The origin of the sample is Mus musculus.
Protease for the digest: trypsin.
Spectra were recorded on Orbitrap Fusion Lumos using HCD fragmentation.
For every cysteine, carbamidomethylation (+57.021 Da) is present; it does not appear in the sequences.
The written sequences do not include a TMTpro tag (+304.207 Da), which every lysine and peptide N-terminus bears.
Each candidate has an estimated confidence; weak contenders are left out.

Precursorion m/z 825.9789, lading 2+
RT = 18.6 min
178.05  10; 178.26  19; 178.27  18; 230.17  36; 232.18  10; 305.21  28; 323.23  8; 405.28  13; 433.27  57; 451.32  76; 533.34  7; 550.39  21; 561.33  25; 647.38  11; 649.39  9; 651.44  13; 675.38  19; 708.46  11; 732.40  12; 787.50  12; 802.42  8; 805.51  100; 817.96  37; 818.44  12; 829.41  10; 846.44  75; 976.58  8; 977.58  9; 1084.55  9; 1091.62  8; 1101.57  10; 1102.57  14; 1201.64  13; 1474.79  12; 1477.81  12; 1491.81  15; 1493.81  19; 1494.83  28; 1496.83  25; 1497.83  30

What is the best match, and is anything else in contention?
QQNGNPGTVK, very strong

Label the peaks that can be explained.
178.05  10 unassigned; 178.26  19 unassigned; 178.27  18 unassigned; 230.17  36 unassigned; 232.18  10 unassigned; 305.21  28 whole tag; 323.23  8 unassigned; 405.28  13 a(1); 433.27  57 b(1); 451.32  76 y(1); 533.34  7 a(2); 550.39  21 y(2); 561.33  25 b(2); 647.38  11 a(3); 649.39  9 unassigned; 651.44  13 y(3); 675.38  19 b(3); 708.46  11 y(4); 732.40  12 b(4); 787.50  12 y(5)-H2O; 802.42  8 unassigned; 805.51  100 y(5); 817.96  37 unassigned; 818.44  12 a(5); 829.41  10 b(5)-NH3; 846.44  75 b(5); 976.58  8 y(7); 977.58  9 y(7) isotope; 1084.55  9 unassigned; 1091.62  8 unassigned; 1101.57  10 b(8); 1102.57  14 unassigned; 1201.64  13 unassigned; 1474.79  12 unassigned; 1477.81  12 unassigned; 1491.81  15 unassigned; 1493.81  19 unassigned; 1494.83  28 unassigned; 1496.83  25 unassigned; 1497.83  30 unassigned

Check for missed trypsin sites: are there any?
Zero.

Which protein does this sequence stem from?
Isoform 3 of PDZ and LIM domain protein 5 (Pdlim5, Q8CI51-3), residues 125 to 134.

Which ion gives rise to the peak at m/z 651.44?
It is y(3) at m/z 651.44: the last 3 residues (TVK), charge 1+.

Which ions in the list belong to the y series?
y1, y2, y3, y4, y5 and y7.